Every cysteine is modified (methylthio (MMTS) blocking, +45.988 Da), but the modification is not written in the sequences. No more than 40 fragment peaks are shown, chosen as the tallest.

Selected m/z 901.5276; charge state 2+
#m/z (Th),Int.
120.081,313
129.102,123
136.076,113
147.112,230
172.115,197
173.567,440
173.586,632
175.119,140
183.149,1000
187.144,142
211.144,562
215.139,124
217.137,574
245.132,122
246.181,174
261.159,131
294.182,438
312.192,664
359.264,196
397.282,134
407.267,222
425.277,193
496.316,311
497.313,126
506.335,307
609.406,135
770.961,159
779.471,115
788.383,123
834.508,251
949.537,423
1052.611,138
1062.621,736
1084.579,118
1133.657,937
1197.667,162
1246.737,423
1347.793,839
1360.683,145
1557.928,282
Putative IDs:
  MIPITLALDNTLFLVK [0.99]
Formula: C85H144N18O22S | Calculated monoisotopic mass: 1801.0423 Da | Precursor mass error: -0.9 ppm | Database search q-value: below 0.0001
Fragment assignments: 120.08 = F immonium; 129.10 = y1-18; 147.11 = y1; 183.15 = internal IP-28; 187.14 = internal IT-28; 211.14 = internal IP; 215.14 = internal IT; 217.14 = a2; 245.13 = b2; 246.18 = y2; 261.16 = internal LF; 294.18 = internal PIT-18; 312.19 = internal PIT; 359.26 = y3; 425.28 = internal IPIT; 496.32 = internal PITLA; 506.34 = y4; 770.96 = y14-17^2; 779.47 = y14^2; 834.51 = y7; 949.54 = y8; 1062.62 = y9; 1133.66 = y10; 1246.74 = y11; 1347.79 = y12; 1557.93 = y14

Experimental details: The analysed material came from Mus musculus. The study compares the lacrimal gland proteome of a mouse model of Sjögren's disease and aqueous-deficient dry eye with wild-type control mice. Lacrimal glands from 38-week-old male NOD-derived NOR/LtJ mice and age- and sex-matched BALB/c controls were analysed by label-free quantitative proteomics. Conditions of this sample: material: lacrimal gland; strain: NOR/LtJ (NOD-derived); health: Sjögren's disease model (dry eye); time: 38 weeks of age; extract: urea lysate, S-Trap tryptic digest. Digestion of the proteins employed trypsin. Mass spectrometer: Orbitrap Fusion ETD. Fragmentation method: HCD.